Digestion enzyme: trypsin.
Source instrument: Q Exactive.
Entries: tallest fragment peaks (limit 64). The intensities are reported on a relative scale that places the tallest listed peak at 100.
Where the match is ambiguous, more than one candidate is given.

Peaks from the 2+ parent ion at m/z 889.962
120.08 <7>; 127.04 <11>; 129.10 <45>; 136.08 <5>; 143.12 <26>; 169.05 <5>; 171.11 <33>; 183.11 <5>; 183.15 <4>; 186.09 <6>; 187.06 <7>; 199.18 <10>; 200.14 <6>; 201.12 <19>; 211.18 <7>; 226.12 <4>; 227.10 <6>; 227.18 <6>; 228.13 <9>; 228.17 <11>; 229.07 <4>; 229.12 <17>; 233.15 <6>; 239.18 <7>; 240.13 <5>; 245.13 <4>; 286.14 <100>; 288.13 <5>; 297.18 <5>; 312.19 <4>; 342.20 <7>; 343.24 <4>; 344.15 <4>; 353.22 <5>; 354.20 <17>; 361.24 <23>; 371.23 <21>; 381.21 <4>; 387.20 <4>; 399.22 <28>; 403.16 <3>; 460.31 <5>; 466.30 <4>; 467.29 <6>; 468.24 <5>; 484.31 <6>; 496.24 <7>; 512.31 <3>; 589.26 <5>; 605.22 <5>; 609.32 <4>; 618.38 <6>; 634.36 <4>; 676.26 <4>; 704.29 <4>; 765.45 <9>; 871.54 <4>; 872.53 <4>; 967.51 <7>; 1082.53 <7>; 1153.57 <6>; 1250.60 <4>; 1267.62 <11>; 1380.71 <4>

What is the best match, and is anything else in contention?
GLDLLNADSDFGTVKTL (confident, 99%)

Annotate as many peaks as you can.
y2 +TL at 233.15; y3 +K at 361.24; y4 +V at 460.31; y6 +GT at 618.38; y7 +F at 765.45; y9 +SD at 967.51; y10 +D at 1082.53; y11 +A at 1153.57; y12 +N at 1267.62; y13 +L at 1380.71; b2 +GL at 171.11; b3 +D at 286.14; b4 +L at 399.22; b5 +L at 512.31; y3-18 at 343.24; y12-17 at 1250.60; b4-18 at 381.21; b6-17 at 609.32; a2 at 143.12; a4 at 371.23; a5 at 484.31; int. TV-18 at 183.11; int. NA at 186.09; int. LL-28 at 199.18; int. LN-28 at 200.14; int. TV at 201.12; int. LL at 227.18; int. LN at 228.13; int. VK at 228.17; int. LD at 229.12; int. LDL at 342.20; imm. F at 120.08

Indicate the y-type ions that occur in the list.
y2, y3, y4, y6, y7, y9, y10, y11, y12 and y13.

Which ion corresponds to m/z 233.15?
At m/z 233.15: y2, corresponding to the last 2 residues (TL), charge 1+.

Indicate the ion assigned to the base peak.
At m/z 286.14 the ion is b3, which denotes the first 3 residues (GLD), charge 1+.

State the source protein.
DUF1000-domain-containing protein (CC77DRAFT_1094211, A0A177DPH1, Alternaria alternata), residues 154 to 170; it is shared, with other genes numbering 1.